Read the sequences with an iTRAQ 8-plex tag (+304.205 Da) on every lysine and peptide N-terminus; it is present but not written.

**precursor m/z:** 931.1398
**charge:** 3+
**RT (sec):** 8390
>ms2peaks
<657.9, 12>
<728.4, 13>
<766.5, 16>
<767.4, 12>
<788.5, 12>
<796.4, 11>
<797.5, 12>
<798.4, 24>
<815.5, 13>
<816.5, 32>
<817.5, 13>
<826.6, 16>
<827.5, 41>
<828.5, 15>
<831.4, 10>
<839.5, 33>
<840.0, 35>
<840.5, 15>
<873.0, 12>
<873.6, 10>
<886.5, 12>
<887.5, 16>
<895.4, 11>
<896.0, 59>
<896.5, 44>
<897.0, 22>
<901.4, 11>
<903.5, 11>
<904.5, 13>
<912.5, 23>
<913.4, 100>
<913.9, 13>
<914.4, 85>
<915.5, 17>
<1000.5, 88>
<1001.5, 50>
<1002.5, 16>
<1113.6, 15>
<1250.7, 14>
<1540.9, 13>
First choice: EQQNAFYEILHLPNLNEEQ(+0.98)R picked at isotope +1
Estimated confidence: 70%
Precursor neutral mass: 2790.398 Da (M+1 peak)
Annotated peaks:
839.5  b11++
886.5  y7-NH3
896.0  b12++
903.5  y7
1000.5  y8
1113.6  y9
1250.7  y10
1540.9  b10

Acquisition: The specimen is from Mus musculus. Experimental condition: strain: Ht22; material: cells; extract: PI3K p85 immunoprecipitate; mixed channels: astrocyte conditioned media x3, cell-free media x3, blocking-peptide negative control. Proteolytic enzyme: trypsin. Mass spectrometer: Orbitrap Fusion. Fragmentation method: CID. MS2 resolution: low (0.5 m/z tolerance).